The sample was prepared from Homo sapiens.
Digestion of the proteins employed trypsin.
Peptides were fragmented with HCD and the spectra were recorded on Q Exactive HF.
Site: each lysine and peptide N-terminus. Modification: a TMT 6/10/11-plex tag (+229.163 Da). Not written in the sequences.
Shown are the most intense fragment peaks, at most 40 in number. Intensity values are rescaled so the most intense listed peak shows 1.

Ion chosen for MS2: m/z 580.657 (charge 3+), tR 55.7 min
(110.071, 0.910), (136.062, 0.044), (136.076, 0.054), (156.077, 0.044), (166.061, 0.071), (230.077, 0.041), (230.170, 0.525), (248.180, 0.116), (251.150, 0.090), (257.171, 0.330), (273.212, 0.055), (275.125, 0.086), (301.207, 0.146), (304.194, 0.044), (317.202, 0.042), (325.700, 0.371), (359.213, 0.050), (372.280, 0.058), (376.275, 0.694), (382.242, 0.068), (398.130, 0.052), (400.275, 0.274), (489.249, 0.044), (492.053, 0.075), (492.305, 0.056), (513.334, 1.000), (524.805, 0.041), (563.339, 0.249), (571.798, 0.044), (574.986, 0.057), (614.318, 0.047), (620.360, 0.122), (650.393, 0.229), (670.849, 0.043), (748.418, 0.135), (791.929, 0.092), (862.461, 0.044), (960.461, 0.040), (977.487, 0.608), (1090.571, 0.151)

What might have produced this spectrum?
* AVYGQNDIHHK 0.99

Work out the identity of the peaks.
110.07 is imm H, 136.08 is imm Y, 230.08 is ND internal, 230.17 is whole tag, 251.15 is IH internal, 257.17 is y2++, 273.21 is a1, 275.13 is HH internal, 301.21 is b1, 325.70 is y3++, 372.28 is a2, 376.28 is y1, 382.24 is y4++, 400.28 is b2, 513.33 is y2, 563.34 is b3, 574.99 is prec-NH3+++, 614.32 is b9++, 620.36 is b4, 650.39 is y3, 670.85 is y9++, 748.42 is b5, 862.46 is b6, 960.46 is b7-NH3, 977.49 is b7, 1090.57 is b8

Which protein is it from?
Ras GTPase-activating protein-binding protein 2 (G3BP2, Q9UN86), residues 54 to 64.

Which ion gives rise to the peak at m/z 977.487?
m/z 977.487 is b7: the first 7 residues (AVYGQND), charge 1+.